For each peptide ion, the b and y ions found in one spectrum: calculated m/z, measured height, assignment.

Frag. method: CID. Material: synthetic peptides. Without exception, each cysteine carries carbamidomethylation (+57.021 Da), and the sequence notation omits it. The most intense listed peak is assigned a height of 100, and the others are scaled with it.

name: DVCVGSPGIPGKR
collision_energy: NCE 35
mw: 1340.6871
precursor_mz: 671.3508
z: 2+
mz_values: [215.103,303.214,314.200,360.235,362.727,375.133,406.243,434.754,457.288,474.202,484.288,531.223,564.303,570.372,584.295,613.837,618.255,627.394,715.308,724.446,772.329,811.478,868.500,885.413,967.568,982.466,1039.488,1127.599,1167.583]
intensity_values: [3,1,3,2,2,33,1,4,100,8,4,8,47,3,2,34,21,6,1,87,1,25,97,22,27,1,1,5,2]
annotation: ["b2","y2","y6(2+)","y3","y7(2+)","b3","y8(2+)","y9(2+)","y4","b4","y10(2+)","b5","y11(2+)","y5","b12(2+)","y12(2+)","b6","y6","b7","y7","b8","y8","y9","b9","y10","b10","b11","y11","b12"]

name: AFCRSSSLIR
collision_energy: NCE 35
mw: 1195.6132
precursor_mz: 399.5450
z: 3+
mz_values: [175.119,201.147,219.113,244.663,268.126,288.179,288.203,311.642,331.695,355.158,379.143,401.287,409.746,455.216,488.319,489.761,535.245,563.295,575.351,622.277,662.383,709.309,796.341,909.425]
intensity_values: [3,1,12,2,2,6,6,2,1,6,6,1,7,1,10,100,3,15,2,1,1,1,1,1]
annotation: ["y1","y3(2+)","b2","y4(2+)","b4(2+)","y5(2+)","y2","b5(2+)","y6(2+)","b6(2+)","b3","y3","y7(2+)","b8(2+)","y4","y8(2+)","b4","y9(2+)","y5","b5","y6","b6","b7","b8"]

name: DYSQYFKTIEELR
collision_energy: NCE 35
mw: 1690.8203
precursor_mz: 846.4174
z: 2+
mz_values: [279.098,288.203,366.130,417.246,444.761,494.188,517.235,518.295,546.288,599.827,638.298,657.251,659.372,663.856,702.820,707.372,759.362,760.420,788.904,804.320,888.515,932.415,1033.463,1035.583,1146.547,1198.647,1275.589,1326.705,1404.632,1413.737,1517.716,1576.801]
intensity_values: [5,18,3,10,1,4,1,1,14,6,1,13,21,8,1,43,3,69,100,8,48,1,7,66,4,40,5,5,9,4,2,1]
annotation: ["b2","y2","b3","y3","y7(2+)","b4","b8(2+)","y8(2+)","y4","y9(2+)","b10(2+)","b5","y5","y10(2+)","b11(2+)","y11(2+)","b12(2+)","y6","y12(2+)","b6","y7","b7","b8","y8","b9","y9","b10","y10","b11","y11","b12","y12"]

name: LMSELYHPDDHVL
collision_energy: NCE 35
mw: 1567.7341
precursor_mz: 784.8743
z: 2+
mz_values: [231.170,245.132,332.164,348.172,368.229,416.701,461.206,483.256,486.236,498.233,574.291,598.283,601.263,619.296,662.812,669.793,695.336,719.327,728.332,737.354,832.395,874.413,971.466,995.458,1086.492,1108.542,1201.519,1237.585,1324.617,1338.578,1437.647,1455.657]
intensity_values: [1,1,1,1,4,1,4,6,1,1,6,4,3,15,29,51,47,100,9,6,25,46,2,26,13,9,10,1,7,10,1,1]
annotation: ["y2","b2","b3","y6(2+)","y3","y7(2+)","b4","y4","b8(2+)","y8(2+)","b5","y5","b10(2+)","y10(2+)","y11(2+)","b11(2+)","y6","b12(2+)","y12(2+)","b6","y7","b7","b8","y8","b9","y9","b10","y10","y11","b11","b12","y12"]

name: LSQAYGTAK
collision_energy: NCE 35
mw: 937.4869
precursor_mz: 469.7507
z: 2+
mz_values: [147.113,201.123,218.150,270.145,319.198,329.182,369.693,376.219,400.219,413.209,539.282,563.282,610.320,620.304,721.352,738.378,792.389,825.410]
intensity_values: [5,29,9,3,6,9,100,43,26,22,58,16,87,3,18,99,10,34]
annotation: ["y1","b2","y2","y5(2+)","y3","b3","y7(2+)","y4","b4","y8(2+)","y5","b5","y6","b6","b7","y7","b8","y8"]

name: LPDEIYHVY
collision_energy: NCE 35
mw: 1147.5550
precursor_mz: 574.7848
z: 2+
mz_values: [182.081,211.144,281.150,291.140,326.171,418.208,434.714,455.214,484.248,518.243,568.298,581.272,694.356,731.361,823.398,868.420,938.425,967.488,1035.478]
intensity_values: [3,2,7,1,2,7,38,7,31,100,1,9,8,5,6,23,17,3,8]
annotation: ["y1","b2","y2","y4(2+)","b3","y3","b7(2+)","b4","b8(2+)","y8(2+)","b5","y4","y5","b6","y6","b7","y7","b8","y8"]